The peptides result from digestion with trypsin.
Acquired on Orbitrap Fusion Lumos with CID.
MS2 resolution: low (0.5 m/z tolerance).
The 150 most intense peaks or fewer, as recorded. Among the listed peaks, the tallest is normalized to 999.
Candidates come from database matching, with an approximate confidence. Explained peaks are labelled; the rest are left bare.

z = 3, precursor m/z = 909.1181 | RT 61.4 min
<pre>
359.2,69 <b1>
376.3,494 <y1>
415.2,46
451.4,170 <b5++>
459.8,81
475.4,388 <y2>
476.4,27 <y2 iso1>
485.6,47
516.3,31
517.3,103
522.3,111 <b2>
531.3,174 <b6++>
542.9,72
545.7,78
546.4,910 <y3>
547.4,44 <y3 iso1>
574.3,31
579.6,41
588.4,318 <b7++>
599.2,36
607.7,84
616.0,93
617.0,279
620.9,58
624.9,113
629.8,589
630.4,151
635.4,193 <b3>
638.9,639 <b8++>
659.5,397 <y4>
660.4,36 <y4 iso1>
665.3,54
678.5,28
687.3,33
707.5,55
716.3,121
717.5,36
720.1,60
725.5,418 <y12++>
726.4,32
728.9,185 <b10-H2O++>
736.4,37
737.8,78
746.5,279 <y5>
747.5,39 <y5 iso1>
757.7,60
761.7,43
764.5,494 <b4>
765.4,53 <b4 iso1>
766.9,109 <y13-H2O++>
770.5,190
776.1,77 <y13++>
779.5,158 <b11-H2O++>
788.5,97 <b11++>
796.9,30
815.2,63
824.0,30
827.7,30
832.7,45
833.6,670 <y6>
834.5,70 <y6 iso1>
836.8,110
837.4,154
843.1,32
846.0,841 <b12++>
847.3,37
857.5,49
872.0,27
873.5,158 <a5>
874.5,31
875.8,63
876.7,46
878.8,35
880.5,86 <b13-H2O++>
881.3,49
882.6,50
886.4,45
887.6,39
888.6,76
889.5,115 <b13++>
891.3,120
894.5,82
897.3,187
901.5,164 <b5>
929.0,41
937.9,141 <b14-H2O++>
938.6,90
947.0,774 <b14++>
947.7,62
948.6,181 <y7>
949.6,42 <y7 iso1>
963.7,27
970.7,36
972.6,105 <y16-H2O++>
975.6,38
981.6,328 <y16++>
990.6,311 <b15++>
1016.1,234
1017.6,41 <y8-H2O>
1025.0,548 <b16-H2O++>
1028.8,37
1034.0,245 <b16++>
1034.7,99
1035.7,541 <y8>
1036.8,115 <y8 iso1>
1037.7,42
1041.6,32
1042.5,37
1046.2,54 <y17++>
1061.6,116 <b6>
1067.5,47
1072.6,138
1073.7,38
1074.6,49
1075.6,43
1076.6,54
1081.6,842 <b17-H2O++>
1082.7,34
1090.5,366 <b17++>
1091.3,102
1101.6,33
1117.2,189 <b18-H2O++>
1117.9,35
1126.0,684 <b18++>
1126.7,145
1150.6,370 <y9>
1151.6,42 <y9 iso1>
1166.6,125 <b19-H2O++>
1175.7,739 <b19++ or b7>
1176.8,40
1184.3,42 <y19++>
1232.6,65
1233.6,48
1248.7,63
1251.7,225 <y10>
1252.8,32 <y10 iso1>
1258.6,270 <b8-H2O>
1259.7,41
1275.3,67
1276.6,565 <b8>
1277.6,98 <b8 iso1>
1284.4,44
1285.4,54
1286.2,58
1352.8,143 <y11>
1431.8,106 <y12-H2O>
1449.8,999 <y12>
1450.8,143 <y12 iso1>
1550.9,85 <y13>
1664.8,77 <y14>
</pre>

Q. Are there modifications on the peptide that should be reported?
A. Yes, specifically a TMT 6/10/11-plex tag on the N-terminus, carbamidomethylation on C6 and a TMT 6/10/11-plex tag on K20.

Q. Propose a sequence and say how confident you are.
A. (tmt)-EYIEHC(cam)NTPTTDSDSSIAVK(tmt), probability 0.99

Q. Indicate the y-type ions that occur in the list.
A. y1, y2, y3, y4, y5, y6, y7, y8, y9, y10, y11, y12, y13, y14, y16, y17 and y19.

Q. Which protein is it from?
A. Protein kintoun (DNAAF2, Q9NVR5), residues 696 to 715.